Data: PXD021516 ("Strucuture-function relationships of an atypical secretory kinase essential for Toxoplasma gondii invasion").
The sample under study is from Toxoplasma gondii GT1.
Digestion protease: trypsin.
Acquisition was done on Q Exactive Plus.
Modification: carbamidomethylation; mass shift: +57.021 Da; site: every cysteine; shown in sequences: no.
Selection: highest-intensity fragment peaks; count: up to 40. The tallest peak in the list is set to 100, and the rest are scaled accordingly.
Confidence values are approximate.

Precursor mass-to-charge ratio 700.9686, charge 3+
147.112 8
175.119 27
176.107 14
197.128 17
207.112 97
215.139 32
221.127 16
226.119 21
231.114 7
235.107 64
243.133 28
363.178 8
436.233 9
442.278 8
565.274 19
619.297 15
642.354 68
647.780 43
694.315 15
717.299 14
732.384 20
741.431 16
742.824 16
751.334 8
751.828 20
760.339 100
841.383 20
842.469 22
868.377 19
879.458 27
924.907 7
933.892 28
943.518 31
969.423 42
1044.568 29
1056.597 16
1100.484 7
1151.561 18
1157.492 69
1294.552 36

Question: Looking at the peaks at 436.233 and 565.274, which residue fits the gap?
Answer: The spacing of 129.041 matches glutamate (E), whose residue mass is 129.043.

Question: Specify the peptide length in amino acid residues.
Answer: 17 residues long.

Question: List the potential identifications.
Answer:
- YAMTDPQHGMQFEEFNR (confidence 0.99)

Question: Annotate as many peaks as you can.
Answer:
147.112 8 unknown
175.119 27 y1
176.107 14 unknown
197.128 17 unknown
207.112 97 a2
215.139 32 unknown
221.127 16 unknown
226.119 21 int PQ
231.114 7 unknown
235.107 64 b2
243.133 28 unknown
363.178 8 int PQH
436.233 9 y3
442.278 8 unknown
565.274 19 y4
619.297 15 unknown
642.354 68 unknown
647.780 43 y10^2
694.315 15 y5
717.299 14 unknown
732.384 20 unknown
741.431 16 unknown
742.824 16 unknown
751.334 8 y12-H2O^2
751.828 20 y12-NH3^2
760.339 100 y12^2
841.383 20 y6
842.469 22 unknown
868.377 19 y14^2
879.458 27 unknown
924.907 7 y15-H2O^2
933.892 28 y15^2
943.518 31 unknown
969.423 42 y7
1044.568 29 unknown
1056.597 16 unknown
1100.484 7 y8
1151.561 18 unknown
1157.492 69 y9
1294.552 36 y10